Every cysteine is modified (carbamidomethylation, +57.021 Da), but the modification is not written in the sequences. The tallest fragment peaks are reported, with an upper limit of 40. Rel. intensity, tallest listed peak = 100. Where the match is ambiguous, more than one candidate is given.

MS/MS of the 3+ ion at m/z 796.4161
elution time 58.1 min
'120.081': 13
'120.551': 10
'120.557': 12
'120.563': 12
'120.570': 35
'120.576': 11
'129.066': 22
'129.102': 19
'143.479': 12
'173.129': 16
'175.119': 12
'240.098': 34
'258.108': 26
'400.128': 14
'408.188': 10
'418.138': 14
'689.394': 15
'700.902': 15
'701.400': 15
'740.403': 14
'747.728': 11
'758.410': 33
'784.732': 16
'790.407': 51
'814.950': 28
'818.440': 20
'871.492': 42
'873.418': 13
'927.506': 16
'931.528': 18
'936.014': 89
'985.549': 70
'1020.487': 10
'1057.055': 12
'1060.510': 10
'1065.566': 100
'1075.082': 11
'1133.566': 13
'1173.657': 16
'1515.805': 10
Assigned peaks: 689.394 y6 | 818.440 y7 +E | 931.528 y8 +I | 1173.657 y10 +NK | 700.902 y12 2+ +NI | 1515.805 y13 +D | 758.410 y13 2+ | 814.950 y14 2+ +I | 871.492 y15 2+ +L | 936.014 y16 2+ +E | 985.549 y17 2+ +V | 1065.566 y18 2+ +C | 258.108 b2 +(+42.01)-SQ | 418.138 b3 +C | 129.102 y1-H2O | 927.506 y16-NH3 2+ | 1057.055 y18-NH3 2+ | 240.098 b2-H2O | 400.128 b3-H2O | 790.407 precursor-H2O 3+ | 701.400 y12 2+ isotope
Putative peptide: (+42.01)-SQCVELIDNINKIESEGLRK [0.75]; or something else [0.25]
Precursor neutral mass: 2386.226 Da

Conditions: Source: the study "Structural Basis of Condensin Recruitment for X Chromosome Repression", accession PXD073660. Species of origin: Caenorhabditis elegans. Sample details: treatment: BS3 cross-linking; dose: 0.5 mM BS3; extract: in-gel trypsin digest of cross-linked bands. For digestion, trypsin was used. Instrument = Orbitrap Ascend.